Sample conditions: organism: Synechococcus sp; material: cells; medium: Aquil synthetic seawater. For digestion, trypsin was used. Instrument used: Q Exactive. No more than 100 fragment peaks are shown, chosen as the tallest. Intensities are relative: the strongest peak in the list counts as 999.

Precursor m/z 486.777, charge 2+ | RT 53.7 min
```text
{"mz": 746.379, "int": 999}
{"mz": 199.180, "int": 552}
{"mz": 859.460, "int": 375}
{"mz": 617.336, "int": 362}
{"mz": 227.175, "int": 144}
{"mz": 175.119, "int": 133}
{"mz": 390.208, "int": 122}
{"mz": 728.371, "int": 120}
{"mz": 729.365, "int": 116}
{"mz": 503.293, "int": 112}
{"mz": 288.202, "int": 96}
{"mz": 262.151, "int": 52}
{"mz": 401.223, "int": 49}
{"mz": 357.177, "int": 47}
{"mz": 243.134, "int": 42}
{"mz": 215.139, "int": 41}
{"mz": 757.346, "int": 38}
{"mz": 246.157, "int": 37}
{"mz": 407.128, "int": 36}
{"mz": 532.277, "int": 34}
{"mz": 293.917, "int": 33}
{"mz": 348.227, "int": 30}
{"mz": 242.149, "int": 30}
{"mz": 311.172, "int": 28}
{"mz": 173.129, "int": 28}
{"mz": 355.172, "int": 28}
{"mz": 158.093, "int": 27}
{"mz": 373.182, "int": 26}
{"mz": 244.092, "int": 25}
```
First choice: ILENLQSR
P(correct): 0.99
Mods: none; Elemental formula: C41H73N13O14; Theoretical neutral mass: 971.5400 Da; Share of listed intensity explained: 85%; Order not fixed by the main ion series: none
Labelled peaks:
ion	m/z
y1-NH3	158.093
y1	175.119
a2	199.180
LE-CO internal	215.139
b2	227.175
LQ internal	242.149
LE internal	243.134
EN internal	244.092
y2	262.151
LEN internal	357.177
y3-NH3	373.182
y3	390.208
y4	503.293
y5	617.336
y6-H2O	728.371
y6	746.379
y7	859.460